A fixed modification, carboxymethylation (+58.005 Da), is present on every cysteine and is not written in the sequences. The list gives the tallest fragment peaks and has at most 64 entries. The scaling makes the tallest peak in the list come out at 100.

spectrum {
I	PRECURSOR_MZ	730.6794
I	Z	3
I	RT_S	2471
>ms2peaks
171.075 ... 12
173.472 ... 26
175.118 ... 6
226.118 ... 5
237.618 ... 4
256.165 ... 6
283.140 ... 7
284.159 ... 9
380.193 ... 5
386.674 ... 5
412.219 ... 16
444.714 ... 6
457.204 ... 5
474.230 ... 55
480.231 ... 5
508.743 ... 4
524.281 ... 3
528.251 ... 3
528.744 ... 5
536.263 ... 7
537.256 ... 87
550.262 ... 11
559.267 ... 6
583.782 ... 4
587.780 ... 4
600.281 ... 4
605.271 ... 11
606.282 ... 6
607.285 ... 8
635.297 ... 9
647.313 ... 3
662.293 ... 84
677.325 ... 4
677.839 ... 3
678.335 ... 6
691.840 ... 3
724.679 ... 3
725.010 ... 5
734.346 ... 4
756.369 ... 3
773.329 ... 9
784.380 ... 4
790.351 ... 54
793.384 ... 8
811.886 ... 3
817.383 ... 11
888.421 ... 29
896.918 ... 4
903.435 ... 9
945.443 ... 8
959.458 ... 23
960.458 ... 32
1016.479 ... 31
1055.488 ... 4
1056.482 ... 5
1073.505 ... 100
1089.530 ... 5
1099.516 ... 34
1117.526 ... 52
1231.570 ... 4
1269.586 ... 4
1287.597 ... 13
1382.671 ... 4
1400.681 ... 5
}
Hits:
1. GPAGPP(ox)GPP(ox)GAAGTP(ox)GLQGMP(ox)GER [moderate, 70%]
Neutral mass: 2189.016 Da
Fragment annotation: 171.075 is P(ox)G internal, 175.118 is y1, 226.118 is b3, 237.618 is y4^2+, 283.140 is b4, 284.159 is P(ox)GL internal, 380.193 is b5, 386.674 is y7-18^2+, 412.219 is P(ox)GLQ internal, 457.204 is y4-17, 474.230 is y4, 528.251 is y10-18^2+, 528.744 is y10-17^2+, 537.256 is y10^2+, 550.262 is b7, 587.780 is y11^2+, 600.281 is P(ox)GLQGM internal, 605.271 is y5, 607.285 is y12-18^2+, 647.313 is b8, 662.293 is y6, 724.679 is precursor-18^3+, 725.010 is precursor-17^3+, 773.329 is y7-17, 790.351 is y7, 811.886 is y17-18^2+, 817.383 is b10, 888.421 is b11, 896.918 is y19-18^2+, 903.435 is y8, 945.443 is y20-18^2+, 959.458 is b12, 960.458 is y9, 1016.479 is b13, 1055.488 is y10-18, 1056.482 is y10-17, 1073.505 is y10, 1089.530 is a14, 1099.516 is b14-18, 1117.526 is b14, 1231.570 is y12, 1269.586 is b16-18, 1287.597 is b16, 1382.671 is b17-18, 1400.681 is b17

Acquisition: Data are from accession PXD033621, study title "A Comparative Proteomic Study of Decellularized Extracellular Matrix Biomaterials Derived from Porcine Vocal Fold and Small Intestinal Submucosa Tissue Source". Sample from Sus scrofa. The sample: material: vocal fold; treatment: native (not decellularized). Protease used: trypsin. Mass spectrometer: Orbitrap Fusion.